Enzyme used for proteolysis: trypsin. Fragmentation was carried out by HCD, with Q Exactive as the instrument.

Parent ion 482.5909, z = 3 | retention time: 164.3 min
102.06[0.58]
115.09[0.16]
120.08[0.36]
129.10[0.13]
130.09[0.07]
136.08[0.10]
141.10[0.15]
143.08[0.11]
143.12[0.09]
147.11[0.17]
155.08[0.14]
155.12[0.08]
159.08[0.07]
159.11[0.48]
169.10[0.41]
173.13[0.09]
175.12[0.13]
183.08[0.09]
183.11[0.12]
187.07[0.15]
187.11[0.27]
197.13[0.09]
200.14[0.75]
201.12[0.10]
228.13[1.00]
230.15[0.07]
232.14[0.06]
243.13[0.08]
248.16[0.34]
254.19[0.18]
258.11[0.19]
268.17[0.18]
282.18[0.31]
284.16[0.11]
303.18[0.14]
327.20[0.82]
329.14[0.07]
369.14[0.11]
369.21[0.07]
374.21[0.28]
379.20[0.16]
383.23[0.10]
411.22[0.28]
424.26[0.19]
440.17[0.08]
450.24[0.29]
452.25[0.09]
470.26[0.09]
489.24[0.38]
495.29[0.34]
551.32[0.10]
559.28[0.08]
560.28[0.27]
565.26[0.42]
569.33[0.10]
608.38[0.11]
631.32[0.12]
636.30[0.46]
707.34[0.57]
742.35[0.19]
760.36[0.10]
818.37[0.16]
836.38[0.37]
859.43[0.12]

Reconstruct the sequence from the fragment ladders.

With m/z 482.5909 and charge 3+, the precursor has a neutral mass of 1444.751 Da.

y-ion series, C-terminus onward, starting at 19.018 (water plus a proton):
y1 175.12: +156.10 = R
y2 232.14: +57.02 = G
y3 303.18: +71.04 = A
y4 374.21: +71.03 = A
y5 489.24: +115.03 = D
y6 560.28: +71.04 = A
y7 631.32: +71.04 = A
y8 760.36: +129.04 = a gap consistent with E
y9 859.43: +99.07 = V
Remainder from the last y ion to MH+: 586.33 = an unread stretch

Combined: [586.33]V[129.04]AADAAGR. These steps give only the mass of each gap.

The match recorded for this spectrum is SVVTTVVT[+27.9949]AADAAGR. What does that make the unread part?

The gap of 586.33 is SVVTTV, calculated 586.333.
The gap of 129.04 is T[+27.9949], calculated 129.043.
The peptide's calculated mass is 1444.752 Da.

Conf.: 90%
Peaks accounted for:
| m/z | ion |
|---|---|
| 175.12 | y1 |
| 232.14 | y2 |
| 303.18 | y3 |
| 374.21 | y4 |
| 489.24 | y5 |
| 560.28 | y6 |
| 631.32 | y7 |
| 760.36 | y8 |
| 859.43 | y9 |
| 187.11 | b2 |
| 742.35 | y8-H2O |
| 169.10 | b2-H2O |
| 268.17 | b3-H2O |
| 369.21 | b4-H2O |
| 470.26 | b5-H2O |
| 569.33 | b6-H2O |
| 159.11 | a2 |
| 258.11 | AAD internal |
| 329.14 | AADA internal |